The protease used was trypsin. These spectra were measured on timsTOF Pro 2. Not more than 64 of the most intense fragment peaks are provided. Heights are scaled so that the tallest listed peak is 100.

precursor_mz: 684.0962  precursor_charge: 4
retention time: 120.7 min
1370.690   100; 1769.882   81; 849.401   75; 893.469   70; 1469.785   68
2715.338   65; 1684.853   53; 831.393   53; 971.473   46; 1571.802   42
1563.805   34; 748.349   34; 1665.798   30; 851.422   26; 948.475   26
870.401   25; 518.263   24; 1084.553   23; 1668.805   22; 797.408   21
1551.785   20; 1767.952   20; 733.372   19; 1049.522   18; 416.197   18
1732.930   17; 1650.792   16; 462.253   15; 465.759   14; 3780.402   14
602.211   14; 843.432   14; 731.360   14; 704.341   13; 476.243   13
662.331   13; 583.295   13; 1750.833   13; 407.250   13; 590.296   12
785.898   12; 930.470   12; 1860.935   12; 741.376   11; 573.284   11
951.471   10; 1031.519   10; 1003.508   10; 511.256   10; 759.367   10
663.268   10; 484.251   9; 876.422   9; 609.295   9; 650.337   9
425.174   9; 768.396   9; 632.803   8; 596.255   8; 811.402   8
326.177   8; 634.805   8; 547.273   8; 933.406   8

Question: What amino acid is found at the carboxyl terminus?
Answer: K, that is, lysine.

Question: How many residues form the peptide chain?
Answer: The peptide has 25 residues.

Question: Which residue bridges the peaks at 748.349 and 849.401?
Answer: It works out to 101.052, which fits threonine (T) (residue mass 101.048).

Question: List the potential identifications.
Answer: M[Oxidation]KEITETVTNTVTNAITHAAESLDK
How sure: 99%
Lower-ranked matches: none in contention

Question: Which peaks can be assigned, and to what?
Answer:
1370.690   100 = y13; 1769.882   81 = ?; 849.401   75 = b7; 893.469   70 = y17^2+; 1469.785   68 = y14
2715.338   65 = ?; 1684.853   53 = y16; 831.393   53 = b7-18; 971.473   46 = y9; 1571.802   42 = ?
1563.805   34 = ?; 748.349   34 = b6; 1665.798   30 = ?; 851.422   26 = ?; 948.475   26 = b8
870.401   25 = ?; 518.263   24 = b4; 1084.553   23 = y10; 1668.805   22 = ?; 797.408   21 = ?
1551.785   20 = ?; 1767.952   20 = ?; 733.372   19 = y7; 1049.522   18 = b9; 416.197   18 = b7-18^2+
1732.930   17 = ?; 1650.792   16 = ?; 462.253   15 = y4; 465.759   14 = ?; 3780.402   14 = ?
602.211   14 = ?; 843.432   14 = ?; 731.360   14 = ?; 704.341   13 = ?; 476.243   13 = ?
662.331   13 = y6; 583.295   13 = ?; 1750.833   13 = ?; 407.250   13 = ?; 590.296   12 = ?
785.898   12 = y15^2+; 930.470   12 = b8-18; 1860.935   12 = ?; 741.376   11 = ?; 573.284   11 = y5-18
951.471   10 = ?; 1031.519   10 = b9-18; 1003.508   10 = ?; 511.256   10 = ?; 759.367   10 = ?
663.268   10 = ?; 484.251   9 = ?; 876.422   9 = ?; 609.295   9 = ?; 650.337   9 = ?
425.174   9 = ?; 768.396   9 = ?; 632.803   8 = b11^2+; 596.255   8 = ?; 811.402   8 = ?
326.177   8 = ?; 634.805   8 = ?; 547.273   8 = ?; 933.406   8 = ?

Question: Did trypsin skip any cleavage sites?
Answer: 1; cleavage was missed after K2.

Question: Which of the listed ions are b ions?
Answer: b4, b6, b7, b8, b9 and b11.